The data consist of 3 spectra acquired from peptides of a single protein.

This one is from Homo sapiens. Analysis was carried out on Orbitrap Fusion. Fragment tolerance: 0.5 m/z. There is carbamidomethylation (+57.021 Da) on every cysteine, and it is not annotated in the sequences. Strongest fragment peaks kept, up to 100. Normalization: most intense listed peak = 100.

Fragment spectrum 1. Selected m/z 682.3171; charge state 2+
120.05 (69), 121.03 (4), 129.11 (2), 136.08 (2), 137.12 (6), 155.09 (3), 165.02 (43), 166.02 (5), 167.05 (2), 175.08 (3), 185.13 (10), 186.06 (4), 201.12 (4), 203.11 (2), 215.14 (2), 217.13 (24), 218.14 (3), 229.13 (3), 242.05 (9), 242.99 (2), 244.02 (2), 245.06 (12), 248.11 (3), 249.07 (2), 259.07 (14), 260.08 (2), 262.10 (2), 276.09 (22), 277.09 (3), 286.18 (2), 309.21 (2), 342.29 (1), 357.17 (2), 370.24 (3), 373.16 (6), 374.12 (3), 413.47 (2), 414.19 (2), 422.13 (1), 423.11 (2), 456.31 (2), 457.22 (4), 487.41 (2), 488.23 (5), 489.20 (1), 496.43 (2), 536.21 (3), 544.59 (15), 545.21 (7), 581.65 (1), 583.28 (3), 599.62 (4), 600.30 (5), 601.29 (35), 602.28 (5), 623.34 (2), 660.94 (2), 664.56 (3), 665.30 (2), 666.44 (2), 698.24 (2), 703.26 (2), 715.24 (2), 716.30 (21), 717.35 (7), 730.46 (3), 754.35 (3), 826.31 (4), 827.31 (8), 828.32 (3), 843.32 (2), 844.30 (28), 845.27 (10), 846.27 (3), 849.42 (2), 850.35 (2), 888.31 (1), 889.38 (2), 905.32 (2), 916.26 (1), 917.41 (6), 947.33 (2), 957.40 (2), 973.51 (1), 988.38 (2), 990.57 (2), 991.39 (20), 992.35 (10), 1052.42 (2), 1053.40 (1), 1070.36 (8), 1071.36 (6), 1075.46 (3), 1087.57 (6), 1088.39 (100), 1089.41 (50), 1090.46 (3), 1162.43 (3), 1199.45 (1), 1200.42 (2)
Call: FQPFQDGSSGQR[Label:13C(6)15N(4)], probability 99%
Annotated peaks: 185.13 [y1]; 248.11 [a2]; 259.07 [b2-NH3]; 276.09 [b2]; 370.24 [y3]; 373.16 [b3]; 457.22 [y4]; 544.59 [y10++]; 583.28 [y6-H2O]; 601.29 [y6]; 602.28 [y6 iso1]; 716.30 [y7]; 717.35 [y7 iso1]; 826.31 [y8-H2O]; 827.31 [y8-NH3]; 828.32 [y8-NH3 iso1]; 844.30 [y8]; 845.27 [y8 iso1]; 889.38 [b8-H2O]; 991.39 [y9]; 992.35 [y9 iso1]; 1088.39 [y10]; 1089.41 [y10 iso1]; 1162.43 [b11-NH3]

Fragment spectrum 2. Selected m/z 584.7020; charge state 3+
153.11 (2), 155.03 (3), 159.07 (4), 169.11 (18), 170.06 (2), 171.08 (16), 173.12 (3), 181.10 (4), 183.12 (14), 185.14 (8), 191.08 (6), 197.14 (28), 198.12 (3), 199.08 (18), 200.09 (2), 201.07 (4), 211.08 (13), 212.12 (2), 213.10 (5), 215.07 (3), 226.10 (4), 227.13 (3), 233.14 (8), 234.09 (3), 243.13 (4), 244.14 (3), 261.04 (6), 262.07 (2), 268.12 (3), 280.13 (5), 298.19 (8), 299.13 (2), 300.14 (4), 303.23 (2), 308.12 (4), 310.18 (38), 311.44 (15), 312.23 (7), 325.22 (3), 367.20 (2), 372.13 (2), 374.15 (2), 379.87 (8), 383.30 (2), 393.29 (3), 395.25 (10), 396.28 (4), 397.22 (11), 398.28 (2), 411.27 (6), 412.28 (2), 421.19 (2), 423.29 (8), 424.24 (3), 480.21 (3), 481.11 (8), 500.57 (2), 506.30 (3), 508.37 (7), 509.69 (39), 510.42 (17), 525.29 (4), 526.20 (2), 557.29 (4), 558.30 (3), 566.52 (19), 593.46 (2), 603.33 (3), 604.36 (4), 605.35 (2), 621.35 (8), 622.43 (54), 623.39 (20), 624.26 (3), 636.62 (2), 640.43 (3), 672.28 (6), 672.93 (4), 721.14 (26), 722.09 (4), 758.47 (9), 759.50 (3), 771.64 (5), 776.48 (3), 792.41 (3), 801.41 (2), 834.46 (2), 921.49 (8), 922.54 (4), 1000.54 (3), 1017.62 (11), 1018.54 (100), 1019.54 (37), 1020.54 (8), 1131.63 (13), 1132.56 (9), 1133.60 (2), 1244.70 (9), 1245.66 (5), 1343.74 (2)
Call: LPTPVLLPYK[Label:13C(6)15N(2)]PQVIR[Label:13C(6)15N(4)], probability 99%
Annotated peaks: 183.12 [a2]; 185.14 [y1]; 199.08 [y3++]; 211.08 [b2]; 280.13 [y2-H2O]; 298.19 [y2]; 311.44 [b6++ or y5++]; 397.22 [y3]; 398.28 [y3 iso1]; 481.11 [y12+++]; 509.69 [y8++]; 525.29 [y4]; 566.52 [y9++]; 603.33 [b6-H2O]; 621.35 [b6]; 622.43 [y5]; 623.39 [y5 iso1]; 721.14 [y12++]; 758.47 [y6]; 759.50 [y6 iso1]; 921.49 [y7]; 922.54 [y7 iso1]; 1018.54 [y8]; 1019.54 [y8 iso1]; 1131.63 [y9]; 1132.56 [y9 iso1]; 1244.70 [y10]; 1245.66 [y10 iso1]; 1343.74 [y11]

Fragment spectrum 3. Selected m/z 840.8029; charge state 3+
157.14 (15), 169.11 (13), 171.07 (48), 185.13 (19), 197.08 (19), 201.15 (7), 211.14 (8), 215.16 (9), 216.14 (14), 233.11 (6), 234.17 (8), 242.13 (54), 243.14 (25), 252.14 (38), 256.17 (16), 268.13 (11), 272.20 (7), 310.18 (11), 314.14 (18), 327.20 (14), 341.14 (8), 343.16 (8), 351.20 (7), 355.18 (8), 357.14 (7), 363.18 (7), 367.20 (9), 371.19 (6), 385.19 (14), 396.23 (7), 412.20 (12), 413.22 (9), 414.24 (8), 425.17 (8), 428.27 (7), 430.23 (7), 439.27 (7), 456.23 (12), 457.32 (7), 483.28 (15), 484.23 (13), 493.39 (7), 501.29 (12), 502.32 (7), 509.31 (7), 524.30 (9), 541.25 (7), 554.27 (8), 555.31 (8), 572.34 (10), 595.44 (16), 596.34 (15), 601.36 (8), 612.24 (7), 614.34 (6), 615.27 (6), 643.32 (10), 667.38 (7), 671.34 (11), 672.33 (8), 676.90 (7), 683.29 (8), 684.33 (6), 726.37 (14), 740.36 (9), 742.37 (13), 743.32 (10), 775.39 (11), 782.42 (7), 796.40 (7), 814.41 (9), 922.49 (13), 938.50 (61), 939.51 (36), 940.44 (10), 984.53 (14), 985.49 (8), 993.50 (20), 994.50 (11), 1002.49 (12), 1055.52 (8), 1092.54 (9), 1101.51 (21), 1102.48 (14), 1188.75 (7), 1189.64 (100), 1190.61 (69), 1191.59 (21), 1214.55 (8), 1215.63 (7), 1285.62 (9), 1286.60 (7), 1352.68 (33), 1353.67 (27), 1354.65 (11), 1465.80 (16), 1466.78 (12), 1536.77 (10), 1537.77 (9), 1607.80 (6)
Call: VAALEASGTLAALYPVAFSSHLVPK[Label:13C(6)15N(2)], probability 99%
Annotated peaks: 171.07 [b2]; 234.17 [y2-H2O]; 242.13 [b3]; 252.14 [y2]; 327.20 [a4]; 351.20 [y3]; 355.18 [b4]; 456.23 [a5]; 555.31 [b6]; 595.44 [y11++]; 601.36 [y5]; 614.34 [a7]; 671.34 [y6-NH3 or a8]; 676.90 [y12++]; 775.39 [y7]; 782.42 [b9-H2O]; 922.49 [y8]; 984.53 [b11]; 985.49 [b11 iso1]; 993.50 [y9]; 994.50 [y9 iso1]; 1055.52 [b12]; 1092.54 [y10]; 1189.64 [y11]; 1190.61 [y11 iso1]; 1352.68 [y12]; 1353.67 [y12 iso1]; 1465.80 [y13]; 1466.78 [y13 iso1]; 1536.77 [y14]; 1537.77 [y14 iso1]; 1607.80 [y15]

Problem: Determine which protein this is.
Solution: MMS19 nucleotide excision repair protein homolog (MMS19, Q96T76).

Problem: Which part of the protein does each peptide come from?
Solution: VAALEASGTLAALYPVAFSSHLVPK (504-528), FQPFQDGSSGQR (701-712), LPTPVLLPYKPQVIR (984-998).

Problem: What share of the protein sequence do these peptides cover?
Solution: The protein has 1030 residues and they cover 52 of them (5%).